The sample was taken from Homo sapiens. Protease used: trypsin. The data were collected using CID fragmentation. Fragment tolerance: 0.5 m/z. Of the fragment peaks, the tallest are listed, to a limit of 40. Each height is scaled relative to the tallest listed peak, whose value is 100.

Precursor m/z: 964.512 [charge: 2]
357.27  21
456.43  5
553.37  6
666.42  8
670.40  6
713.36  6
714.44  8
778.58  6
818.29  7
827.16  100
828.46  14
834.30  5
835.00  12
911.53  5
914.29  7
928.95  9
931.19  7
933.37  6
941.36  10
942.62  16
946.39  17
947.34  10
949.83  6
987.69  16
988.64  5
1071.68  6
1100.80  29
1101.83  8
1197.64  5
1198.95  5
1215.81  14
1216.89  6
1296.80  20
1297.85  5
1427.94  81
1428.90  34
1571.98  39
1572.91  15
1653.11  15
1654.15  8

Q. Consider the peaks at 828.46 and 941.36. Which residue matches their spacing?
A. Subtraction gives 112.90, which matches the residue mass of leucine or isoleucine (L/I) (113.08).

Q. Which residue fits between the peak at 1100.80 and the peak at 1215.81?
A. The distance between the peaks is 115.01, which fits the residue mass of aspartate (D), 115.03.

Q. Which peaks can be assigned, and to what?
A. 357.27 y3 +PLK, 456.43 y4 +V, 987.69 y9, 1100.80 y10 +L, 1215.81 y11 +D, 1427.94 y13 +PD, 714.44 y13 2+, 778.58 y14 2+ +K, 1653.11 y15 +P, 827.16 y15 2+, 914.29 y16 2+ +C(pam), 713.36 b6, 828.46 b7 +D, 941.36 b8 +L, 1571.98 b14, 835.00 b15 2+ +P, 1197.64 y11-H2O, 1198.95 y11-NH3, 818.29 y15-H2O 2+, 988.64 y9 isotope, 1101.83 y10 isotope, 1216.89 y11 isotope, 1428.90 y13 isotope, 1572.91 b14 isotope, 1654.15 y15 isotope

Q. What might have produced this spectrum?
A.
* TC(pam)PKPDDLPFSTVVPLK, 0.90